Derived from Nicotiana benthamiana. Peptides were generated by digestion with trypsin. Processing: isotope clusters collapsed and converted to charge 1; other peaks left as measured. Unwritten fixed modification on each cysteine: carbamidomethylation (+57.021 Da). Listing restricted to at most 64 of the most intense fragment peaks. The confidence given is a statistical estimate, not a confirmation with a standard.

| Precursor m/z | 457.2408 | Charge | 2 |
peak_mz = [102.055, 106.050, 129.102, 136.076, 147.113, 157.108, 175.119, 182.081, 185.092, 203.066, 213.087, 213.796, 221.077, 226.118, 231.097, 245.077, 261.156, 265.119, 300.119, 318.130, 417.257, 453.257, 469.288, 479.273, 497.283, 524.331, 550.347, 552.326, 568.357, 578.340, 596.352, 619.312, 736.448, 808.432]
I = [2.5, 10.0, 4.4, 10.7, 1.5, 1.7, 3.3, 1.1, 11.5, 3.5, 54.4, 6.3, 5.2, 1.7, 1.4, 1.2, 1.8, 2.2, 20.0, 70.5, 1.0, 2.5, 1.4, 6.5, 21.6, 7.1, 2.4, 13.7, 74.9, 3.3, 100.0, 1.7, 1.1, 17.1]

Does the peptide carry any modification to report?
No modifications to list.

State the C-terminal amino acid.
Serine (S)

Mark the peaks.
ion	m/z
b6	596.352
a6	568.357
y3	318.130
int. PD	213.087
b5	497.283
y3-H2O	300.119
b8	808.432
int. PD-CO	185.092
y1	106.050
b5-H2O	479.273
y2	221.077
y2-H2O	203.066
b6-H2O	578.340
a5	469.288

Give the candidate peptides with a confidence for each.
RPAATVPDS
Match confidence: secure, 99%

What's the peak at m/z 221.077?
Ion: y2. m/z: 221.077. Corresponds to the last 2 residues (DS), charge 1+.